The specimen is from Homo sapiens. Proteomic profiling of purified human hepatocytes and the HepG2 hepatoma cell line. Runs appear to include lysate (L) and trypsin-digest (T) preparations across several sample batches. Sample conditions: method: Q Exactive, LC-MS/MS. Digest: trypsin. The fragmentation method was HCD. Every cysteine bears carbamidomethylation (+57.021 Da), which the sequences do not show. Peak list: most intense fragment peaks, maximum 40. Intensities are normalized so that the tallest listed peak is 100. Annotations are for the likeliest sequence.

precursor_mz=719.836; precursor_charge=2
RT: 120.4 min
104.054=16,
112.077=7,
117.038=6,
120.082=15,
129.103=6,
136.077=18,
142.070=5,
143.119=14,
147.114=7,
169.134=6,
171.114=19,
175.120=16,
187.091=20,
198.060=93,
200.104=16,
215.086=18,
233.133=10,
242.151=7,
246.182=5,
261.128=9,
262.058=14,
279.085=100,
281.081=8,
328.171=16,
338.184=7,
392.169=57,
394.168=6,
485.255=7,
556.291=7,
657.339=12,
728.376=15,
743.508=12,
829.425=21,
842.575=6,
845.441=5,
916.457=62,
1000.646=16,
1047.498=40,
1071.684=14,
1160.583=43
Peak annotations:
y1: 175.120
y2: 338.184
y3: 485.255
y4: 556.291
y5: 657.339
y6: 728.376
y7: 829.425
y8: 916.457
y9: 1047.498
y10: 1160.583
b2: 279.085
b3: 392.169
b2-CH4SO: 215.086
b3-CH4SO: 328.171
int M(+15.99)L-CO: 233.133
int M(+15.99)L: 261.128
imm(M): 104.054
imm(F): 120.082
imm(Y): 136.077
Shortlist:
  MM(+15.99)LMSTATAFYR, probability 80%
  M(+15.99)MLMSTATAFYR, probability 15%
The site of the modification is ambiguous.
Source protein: Microsomal glutathione S-transferase 1 (MGST1, P10620) | Residues: 27-38 | Species: Homo sapiens